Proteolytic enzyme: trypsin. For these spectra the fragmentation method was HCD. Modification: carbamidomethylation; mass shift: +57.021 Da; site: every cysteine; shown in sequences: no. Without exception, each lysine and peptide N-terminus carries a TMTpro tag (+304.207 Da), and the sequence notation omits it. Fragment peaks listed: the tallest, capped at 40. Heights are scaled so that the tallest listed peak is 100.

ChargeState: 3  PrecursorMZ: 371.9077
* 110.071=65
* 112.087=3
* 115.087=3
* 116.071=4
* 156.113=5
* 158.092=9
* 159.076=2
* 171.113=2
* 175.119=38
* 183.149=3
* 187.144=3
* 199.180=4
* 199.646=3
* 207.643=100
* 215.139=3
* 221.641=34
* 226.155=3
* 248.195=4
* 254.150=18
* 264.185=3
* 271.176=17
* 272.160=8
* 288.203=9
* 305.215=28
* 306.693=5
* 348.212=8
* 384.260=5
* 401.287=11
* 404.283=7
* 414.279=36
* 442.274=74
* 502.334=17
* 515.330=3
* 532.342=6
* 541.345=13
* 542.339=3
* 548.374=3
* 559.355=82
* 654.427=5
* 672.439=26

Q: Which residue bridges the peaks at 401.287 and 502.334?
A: With a residue mass of 101.048, threonine (T) matches the gap of 101.047.

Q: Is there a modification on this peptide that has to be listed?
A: No modifications to list.

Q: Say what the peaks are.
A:
y1 +R: 175.119
y2 +L: 288.203
y3 +L: 401.287
y4 +T: 502.334
y5 +G: 559.355
y6 +L: 672.439
b1 +H: 442.274
b1++: 221.641
b3++ +LG: 306.693
y1-NH3: 158.092
y2-NH3: 271.176
y3-NH3: 384.260
y5-H2O: 541.345
y6-H2O: 654.427
b4-H2O++: 348.212
a1: 414.279
GT internal: 159.076
LG internal: 171.113
TL-CO internal: 187.144
TL internal: 215.139
LGT-H2O internal: 254.150
LGT internal: 272.160
imm(H): 110.071
imm(R-NH3): 112.087
intact tag: 305.215

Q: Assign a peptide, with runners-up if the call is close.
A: HLGTLLR
Confidence in the match: high
Also possible: none close

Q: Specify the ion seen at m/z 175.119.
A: Ion: y1. m/z: 175.119. Corresponds to the last residue (R), charge 1+.

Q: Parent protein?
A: Chaperone Ric-8A (RIC8A, Q9NPQ8), residues 250 to 256.

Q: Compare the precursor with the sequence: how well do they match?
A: The mass error is +2.0 ppm, as the calculated m/z is 371.9070.

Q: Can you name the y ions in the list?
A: y1, y2, y3, y4, y5 and y6.